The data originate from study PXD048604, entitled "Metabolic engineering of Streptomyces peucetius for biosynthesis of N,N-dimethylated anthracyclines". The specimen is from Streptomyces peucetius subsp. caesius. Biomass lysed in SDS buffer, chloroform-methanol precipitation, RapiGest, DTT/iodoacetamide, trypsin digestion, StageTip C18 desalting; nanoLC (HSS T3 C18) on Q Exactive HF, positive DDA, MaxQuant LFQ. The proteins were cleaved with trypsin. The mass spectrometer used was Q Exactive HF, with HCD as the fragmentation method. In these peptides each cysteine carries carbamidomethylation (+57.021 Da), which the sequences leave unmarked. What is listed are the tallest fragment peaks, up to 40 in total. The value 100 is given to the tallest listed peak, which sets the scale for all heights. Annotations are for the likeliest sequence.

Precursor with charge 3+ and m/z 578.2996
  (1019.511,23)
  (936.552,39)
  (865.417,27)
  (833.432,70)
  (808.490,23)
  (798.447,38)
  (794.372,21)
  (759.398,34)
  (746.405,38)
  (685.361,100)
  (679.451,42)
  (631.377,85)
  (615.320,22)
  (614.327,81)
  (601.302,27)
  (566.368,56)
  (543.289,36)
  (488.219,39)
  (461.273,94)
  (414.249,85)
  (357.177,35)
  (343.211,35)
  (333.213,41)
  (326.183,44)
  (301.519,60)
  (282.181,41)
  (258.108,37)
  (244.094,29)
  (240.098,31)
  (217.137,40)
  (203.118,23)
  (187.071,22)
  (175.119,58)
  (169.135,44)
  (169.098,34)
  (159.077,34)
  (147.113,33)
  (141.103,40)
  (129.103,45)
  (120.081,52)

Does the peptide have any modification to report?
Yes, modified as follows: deamidation on N10.

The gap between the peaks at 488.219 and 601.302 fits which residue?
Observed 113.083, residue mass 113.084, matched to leucine or isoleucine (L/I).

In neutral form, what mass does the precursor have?
1731.877 Da, i.e. (m/z − 1.00728) × 3.

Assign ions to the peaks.
ion	m/z
y1	147.113
y3	333.213
y5	461.273
y7	631.377
y8	746.405
y9	833.432
y11	1019.511
b4	488.219
b5	601.302
y1-H2O	129.103
y13-H2O 2+	614.327
a2	217.137
int. NEL	357.177

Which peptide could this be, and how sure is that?
1. LMNELLDASN[Deamidated]GLGASVK 0.99

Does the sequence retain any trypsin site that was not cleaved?
It has none.

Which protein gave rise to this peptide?
Small ribosomal subunit protein uS7 (rpsG, A0ABY6I9Y8), residues 120 to 136.

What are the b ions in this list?
b4 and b5.

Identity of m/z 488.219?
It is b4 at m/z 488.219: the first 4 residues (LMNE), charge 1+.